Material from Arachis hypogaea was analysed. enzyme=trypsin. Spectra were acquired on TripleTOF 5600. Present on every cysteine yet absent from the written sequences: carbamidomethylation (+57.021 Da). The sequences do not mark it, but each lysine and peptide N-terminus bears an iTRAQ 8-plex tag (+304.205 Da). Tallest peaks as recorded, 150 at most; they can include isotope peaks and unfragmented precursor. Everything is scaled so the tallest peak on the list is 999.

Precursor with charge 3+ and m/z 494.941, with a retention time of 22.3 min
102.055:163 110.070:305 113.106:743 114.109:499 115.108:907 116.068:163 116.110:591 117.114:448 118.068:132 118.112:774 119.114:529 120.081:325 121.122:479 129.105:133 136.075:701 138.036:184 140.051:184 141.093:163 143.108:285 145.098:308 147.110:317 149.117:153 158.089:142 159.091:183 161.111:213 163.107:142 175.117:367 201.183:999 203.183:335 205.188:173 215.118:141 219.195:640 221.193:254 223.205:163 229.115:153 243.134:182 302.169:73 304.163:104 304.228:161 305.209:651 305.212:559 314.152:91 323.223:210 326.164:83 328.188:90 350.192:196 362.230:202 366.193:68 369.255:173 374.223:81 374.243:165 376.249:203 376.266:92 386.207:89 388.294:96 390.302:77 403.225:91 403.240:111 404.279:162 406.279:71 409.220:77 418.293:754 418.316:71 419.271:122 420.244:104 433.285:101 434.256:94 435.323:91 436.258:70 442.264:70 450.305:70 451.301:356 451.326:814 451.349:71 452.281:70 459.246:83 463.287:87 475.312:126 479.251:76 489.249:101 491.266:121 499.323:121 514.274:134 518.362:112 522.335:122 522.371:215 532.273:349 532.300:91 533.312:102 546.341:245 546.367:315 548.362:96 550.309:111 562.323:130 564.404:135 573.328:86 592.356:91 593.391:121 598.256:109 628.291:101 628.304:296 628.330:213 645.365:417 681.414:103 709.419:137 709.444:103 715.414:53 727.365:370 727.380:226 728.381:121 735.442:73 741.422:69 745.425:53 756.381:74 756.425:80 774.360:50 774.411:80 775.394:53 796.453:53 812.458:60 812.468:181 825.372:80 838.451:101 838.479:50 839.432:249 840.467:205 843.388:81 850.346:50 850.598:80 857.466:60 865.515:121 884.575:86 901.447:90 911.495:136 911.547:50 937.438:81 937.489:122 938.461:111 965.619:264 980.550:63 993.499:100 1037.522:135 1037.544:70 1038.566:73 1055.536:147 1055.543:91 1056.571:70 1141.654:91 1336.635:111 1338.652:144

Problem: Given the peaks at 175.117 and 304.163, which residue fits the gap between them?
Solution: The match is glutamate (E): gap 129.046, residue mass 129.043.

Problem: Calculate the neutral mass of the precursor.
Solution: Using (m/z − 1.00728) × 3, the mass is 1481.801 Da.

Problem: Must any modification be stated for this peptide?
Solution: No reportable modification.

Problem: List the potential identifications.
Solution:
#1 LQYELEVER [near certain]

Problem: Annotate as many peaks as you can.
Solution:
imm. E: 102.06
reporter ion: 113.11
reporter ion: 114.11
reporter ion: 115.11
reporter ion: 116.11
reporter ion: 117.11
reporter ion: 118.11
reporter ion: 119.11
reporter ion: 121.12
imm. Y: 136.08
y1-NH3: 158.09
y1: 175.12
y2: 304.16
intact tag: 305.21
y3-NH3: 386.21
a1: 390.30
y3: 403.23
b1: 418.29
a2: 518.36
y4: 532.27
y5-NH3: 628.33
y5: 645.37
a3: 681.41
b3: 709.42
y6-H2O: 756.38
y6: 774.41
b4: 838.45

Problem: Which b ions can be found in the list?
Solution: b1, b3 and b4.

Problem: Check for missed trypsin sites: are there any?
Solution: None.